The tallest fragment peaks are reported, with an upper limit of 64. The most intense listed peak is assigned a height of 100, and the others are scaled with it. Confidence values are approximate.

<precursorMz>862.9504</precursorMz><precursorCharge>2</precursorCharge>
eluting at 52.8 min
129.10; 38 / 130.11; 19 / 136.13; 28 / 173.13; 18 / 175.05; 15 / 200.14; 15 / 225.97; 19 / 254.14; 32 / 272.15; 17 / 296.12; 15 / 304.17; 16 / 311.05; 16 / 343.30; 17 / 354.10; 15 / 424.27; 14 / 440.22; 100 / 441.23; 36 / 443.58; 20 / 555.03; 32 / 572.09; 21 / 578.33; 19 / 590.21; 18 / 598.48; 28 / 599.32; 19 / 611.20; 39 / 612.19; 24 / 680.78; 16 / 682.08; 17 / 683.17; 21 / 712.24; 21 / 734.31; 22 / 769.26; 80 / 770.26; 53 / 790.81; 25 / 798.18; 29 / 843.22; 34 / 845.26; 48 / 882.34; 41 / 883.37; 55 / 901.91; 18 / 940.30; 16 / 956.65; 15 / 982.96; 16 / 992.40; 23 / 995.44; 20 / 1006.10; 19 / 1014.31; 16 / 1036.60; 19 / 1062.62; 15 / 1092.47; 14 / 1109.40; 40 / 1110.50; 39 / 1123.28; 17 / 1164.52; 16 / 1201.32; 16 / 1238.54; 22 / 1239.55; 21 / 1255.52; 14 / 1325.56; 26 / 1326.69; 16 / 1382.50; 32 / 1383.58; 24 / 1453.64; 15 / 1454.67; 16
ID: ASLAGSENLISAGNPPAR 0.99
Modifications: none
Calculated mass: 1723.8853 Da
Matched intensity: 41%
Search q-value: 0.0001
Source protein: ADP-ribosylation factor GTPase-activating protein 3 (XELAEV_18019735mg, A0A974HQB7)
Residues: 201-218
Assignments: 175.05 -> y1 | 272.15 -> b3 | 440.22 -> y4 | 441.23 -> y4 isotope | 555.03 -> y11^2+ | 611.20 -> y6 | 712.24 -> b8-18 | 769.26 -> y8 | 843.22 -> b9 | 882.34 -> y9 | 995.44 -> y10 | 1092.47 -> y11-17 | 1109.40 -> y11 | 1238.54 -> y12 | 1239.55 -> y12 isotope | 1325.56 -> y13 | 1326.69 -> y13 isotope | 1382.50 -> y14 | 1383.58 -> y14 isotope | 1453.64 -> y15 | 1454.67 -> y15 isotope

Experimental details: Sample source (organism): Xenopus laevis. Sample conditions: material: egg extract; extract: biotinylated H3.3 N-terminal tail peptide pull-down, streptavidin beads. Proteins were digested with trypsin. The measurements used Orbitrap Fusion as the mass spectrometer and HCD for fragmentation. Fragment m/z values are accurate only to about 0.5.